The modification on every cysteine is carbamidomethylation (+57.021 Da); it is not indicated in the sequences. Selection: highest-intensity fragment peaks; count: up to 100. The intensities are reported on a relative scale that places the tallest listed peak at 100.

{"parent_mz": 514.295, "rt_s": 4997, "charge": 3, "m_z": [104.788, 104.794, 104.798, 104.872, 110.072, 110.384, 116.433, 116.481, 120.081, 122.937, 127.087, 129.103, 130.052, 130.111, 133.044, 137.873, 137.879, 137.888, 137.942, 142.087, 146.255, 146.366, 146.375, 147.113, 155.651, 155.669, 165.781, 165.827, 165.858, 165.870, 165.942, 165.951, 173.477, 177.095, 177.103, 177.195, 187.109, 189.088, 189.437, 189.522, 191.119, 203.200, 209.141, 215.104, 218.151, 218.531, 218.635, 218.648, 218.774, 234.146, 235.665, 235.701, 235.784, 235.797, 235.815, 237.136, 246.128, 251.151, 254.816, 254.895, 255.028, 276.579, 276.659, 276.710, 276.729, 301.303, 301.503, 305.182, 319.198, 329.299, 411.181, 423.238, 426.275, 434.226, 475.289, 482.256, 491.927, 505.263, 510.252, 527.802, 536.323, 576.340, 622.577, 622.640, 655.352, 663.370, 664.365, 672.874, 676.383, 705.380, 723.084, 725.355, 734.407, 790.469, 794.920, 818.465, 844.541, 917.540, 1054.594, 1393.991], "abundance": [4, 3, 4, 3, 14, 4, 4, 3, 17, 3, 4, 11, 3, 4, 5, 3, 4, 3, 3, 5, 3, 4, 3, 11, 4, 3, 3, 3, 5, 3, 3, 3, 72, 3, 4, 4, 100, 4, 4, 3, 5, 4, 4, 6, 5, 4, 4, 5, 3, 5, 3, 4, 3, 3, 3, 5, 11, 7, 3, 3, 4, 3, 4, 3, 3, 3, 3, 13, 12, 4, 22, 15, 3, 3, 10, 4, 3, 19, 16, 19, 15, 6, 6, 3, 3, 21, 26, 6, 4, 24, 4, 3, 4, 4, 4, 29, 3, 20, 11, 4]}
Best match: ITHAILSAASTGIASK
Certainty: 99%
PTMs: none
Calculated monoisotopic mass: 1539.8621 Da
Intensity explained: 16%
Neutral mass: 1539.863 Da
Peak annotations:
110.07 imm H
129.10 y1-H2O+
147.11 y1+
234.15 y2+
305.18 y3+
423.24 b4+
475.29 y5+
536.32 b5+
576.34 y6+
663.37 y7+
734.41 y8+
Further peaks fit a co-eluting peptide: DVCIHVISLADTAK (3+), giving b2+ 215.10, y2+ 218.15, y3+ 319.20, y4+ 434.23, y5+ 505.26, y7+ 705.38, y8+ 818.47, y9+ 917.54, y10+ 1054.59

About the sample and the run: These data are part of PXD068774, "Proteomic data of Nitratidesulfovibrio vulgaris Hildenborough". The sample analysed here came from Nitratidesulfovibrio vulgaris str. Hildenborough. Experimental condition: strain: Hildenborough DSM 644; material: whole cell pellet; treatment: no sulfamethoxazole; dose: 0 µM; medium: hydrogen, acetate, sulfate; time: day 31, late stationary phase; extract: tryptic digest of crude extract. Proteins were digested with trypsin. Instrument: Orbitrap Fusion, HCD.